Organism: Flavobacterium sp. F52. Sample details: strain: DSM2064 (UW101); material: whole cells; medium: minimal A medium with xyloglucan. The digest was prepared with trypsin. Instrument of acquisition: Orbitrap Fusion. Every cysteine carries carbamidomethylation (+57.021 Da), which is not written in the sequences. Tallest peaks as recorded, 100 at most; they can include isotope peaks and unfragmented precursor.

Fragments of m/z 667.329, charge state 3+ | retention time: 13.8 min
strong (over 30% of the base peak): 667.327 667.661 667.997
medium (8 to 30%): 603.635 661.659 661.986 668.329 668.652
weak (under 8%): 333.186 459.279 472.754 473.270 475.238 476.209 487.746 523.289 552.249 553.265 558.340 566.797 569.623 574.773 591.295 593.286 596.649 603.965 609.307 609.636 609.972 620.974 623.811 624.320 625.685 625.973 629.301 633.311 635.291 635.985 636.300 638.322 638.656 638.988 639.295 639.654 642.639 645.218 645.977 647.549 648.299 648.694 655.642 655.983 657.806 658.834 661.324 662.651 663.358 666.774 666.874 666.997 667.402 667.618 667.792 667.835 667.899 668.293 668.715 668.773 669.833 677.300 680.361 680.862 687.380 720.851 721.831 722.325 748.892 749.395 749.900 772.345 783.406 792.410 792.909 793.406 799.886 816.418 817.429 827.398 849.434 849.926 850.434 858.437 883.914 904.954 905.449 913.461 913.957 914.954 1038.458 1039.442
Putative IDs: {"SSQNSHINSTKEEVNLGR": "99%"}
Elemental formula: C80H134N28O32
Peak labels: 472.754: y8²⁺; 523.289: y9²⁺; 558.340: y5; 566.797: y10²⁺; 609.307: y16³⁺; 609.636: y16³⁺ iso1; 609.972: y16³⁺ iso2; 623.811: y11²⁺; 638.322: y17³⁺; 638.656: y17³⁺ iso1; 638.988: y17³⁺ iso2; 648.299: b12-H2O²⁺; 661.324: precursor-H2O³⁺; 661.659: precursor-NH3³⁺; 667.327: precursor³⁺; 667.661: precursor³⁺ iso1; 680.361: y12²⁺; 687.380: y6; 721.831: b13²⁺; 748.892: y13²⁺; 749.395: y13²⁺ iso1; 749.900: y13²⁺ iso2; 783.406: y14-H2O²⁺; 792.410: y14²⁺; 792.909: y14²⁺ iso1; 793.406: y14²⁺ iso2; 816.418: y7; 849.434: y15²⁺; 904.954: y16-NH3²⁺; 905.449: y16-NH3²⁺ iso1; 913.461: y16²⁺; 1038.458: b10-H2O; 1039.442: b10-NH3